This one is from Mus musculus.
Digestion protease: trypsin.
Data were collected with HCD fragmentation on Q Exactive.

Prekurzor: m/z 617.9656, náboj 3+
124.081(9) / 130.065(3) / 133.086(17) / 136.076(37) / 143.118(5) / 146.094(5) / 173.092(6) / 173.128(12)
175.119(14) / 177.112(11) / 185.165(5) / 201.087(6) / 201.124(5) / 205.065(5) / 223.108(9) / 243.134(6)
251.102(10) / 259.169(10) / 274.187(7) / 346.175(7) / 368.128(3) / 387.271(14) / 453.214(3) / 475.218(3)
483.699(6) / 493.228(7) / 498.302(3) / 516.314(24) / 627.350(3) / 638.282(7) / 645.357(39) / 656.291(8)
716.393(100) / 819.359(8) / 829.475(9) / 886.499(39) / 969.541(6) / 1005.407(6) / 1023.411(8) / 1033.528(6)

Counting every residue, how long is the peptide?
The peptide is 15 residues long.

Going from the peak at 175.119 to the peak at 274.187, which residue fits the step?
Gap 99.068: valine (V), residue mass 99.068.

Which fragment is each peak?
y1 +R = 175.12; y2 +V = 274.19; y3 +L = 387.27; y4 +E = 516.31; y5 +E = 645.36; y6 +A = 716.39; y7 +L = 829.48; y8 +G = 886.50; y9 +M[+15.9949] = 1033.53; b2 +YS = 251.10; b4 +LE = 493.23; b5 +Y = 656.29; b6 +Y = 819.36; b8 +M[+15.9949]G = 1023.41; y4-H2O = 498.30; y5-H2O = 627.35; y9-CH4SO = 969.54; b3-H2O = 346.18; b4-H2O = 475.22; b5-H2O = 638.28; b8-H2O = 1005.41; a2 = 223.11; internal AE-CO = 173.09; internal SL-CO = 173.13; internal AE = 201.09; internal SL = 201.12; internal M[+15.9949]G = 205.07; internal LE = 243.13; internal YM[+15.9949]G = 368.13; Imm-Y = 136.08

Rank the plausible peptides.
YSLEYYM[+15.9949]GLAEELVR, 0.99

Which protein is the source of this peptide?
Pyruvate carboxylase, mitochondrial (Pc, Q05920), residues 718 to 732 (shared; other genes: 1).

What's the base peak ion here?
At m/z 716.393 the ion is y6, which denotes the last 6 residues (AEELVR), charge 1+.